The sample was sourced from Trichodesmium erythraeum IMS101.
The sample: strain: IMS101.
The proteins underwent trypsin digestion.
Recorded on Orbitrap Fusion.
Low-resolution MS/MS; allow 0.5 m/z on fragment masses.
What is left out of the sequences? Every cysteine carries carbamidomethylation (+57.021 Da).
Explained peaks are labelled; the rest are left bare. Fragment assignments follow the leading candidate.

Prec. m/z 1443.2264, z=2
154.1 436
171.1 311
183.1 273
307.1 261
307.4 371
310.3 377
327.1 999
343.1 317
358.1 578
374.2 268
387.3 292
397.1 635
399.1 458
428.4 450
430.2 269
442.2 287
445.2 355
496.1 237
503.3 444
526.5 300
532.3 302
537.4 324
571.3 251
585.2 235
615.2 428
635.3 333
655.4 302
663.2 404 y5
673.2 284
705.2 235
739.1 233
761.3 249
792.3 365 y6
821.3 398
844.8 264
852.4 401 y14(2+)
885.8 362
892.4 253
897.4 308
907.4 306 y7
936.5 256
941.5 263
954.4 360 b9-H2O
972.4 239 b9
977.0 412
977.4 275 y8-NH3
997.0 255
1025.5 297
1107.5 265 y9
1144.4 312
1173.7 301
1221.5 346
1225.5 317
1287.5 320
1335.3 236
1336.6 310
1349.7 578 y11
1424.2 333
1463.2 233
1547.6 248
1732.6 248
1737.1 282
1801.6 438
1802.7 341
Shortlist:
1) IVEEPTSESIPQLIEILSDENPNYR - 90%
PTMs: none | Calculated mass: 2884.4342 Da | Explained intensity: 15% | Bonds covered: 7 of 24 | From protein: PBS lyase HEAT-like repeat (Tery_0980, Q117G3)